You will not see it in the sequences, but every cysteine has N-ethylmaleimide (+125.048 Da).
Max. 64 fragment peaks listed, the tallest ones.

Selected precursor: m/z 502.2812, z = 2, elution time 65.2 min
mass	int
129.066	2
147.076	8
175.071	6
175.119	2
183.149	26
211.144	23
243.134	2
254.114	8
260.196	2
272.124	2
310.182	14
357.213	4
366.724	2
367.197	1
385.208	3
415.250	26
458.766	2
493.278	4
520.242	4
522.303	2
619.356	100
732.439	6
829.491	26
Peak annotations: y1 +R = 175.12, y4 +SFL = 522.30, y5 +P = 619.36, y5(2+) = 310.18, y6 +L = 732.44, y6(2+) = 366.72, y7 +P = 829.49, y7(2+) = 415.25, y8(2+) +S = 458.77, b2 +SS = 175.07, b3 +P = 272.12, b4 +L = 385.21, b3-H2O = 254.11, b4-H2O = 367.20, a2 = 147.08, a4 = 357.21, precursor-H2O(2+) = 493.28, internal-PL-CO = 183.15, internal-PL = 211.14
Candidate: SSPLPSFLR
Match confidence: 99%
Close rivals: none found
Theoretical neutral mass: 1002.5498 Da
Precursor mass error: -2.0 ppm
Share of listed intensity explained: 97%
Bond coverage: 6 of 8
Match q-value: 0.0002
Order taken from the database: S6-L8

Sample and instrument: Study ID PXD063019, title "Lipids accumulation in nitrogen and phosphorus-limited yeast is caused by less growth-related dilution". Organisms in this study: Yarrowia lipolytica and Rhodotorula toruloides. The protease used was trypsin. These are HCD spectra.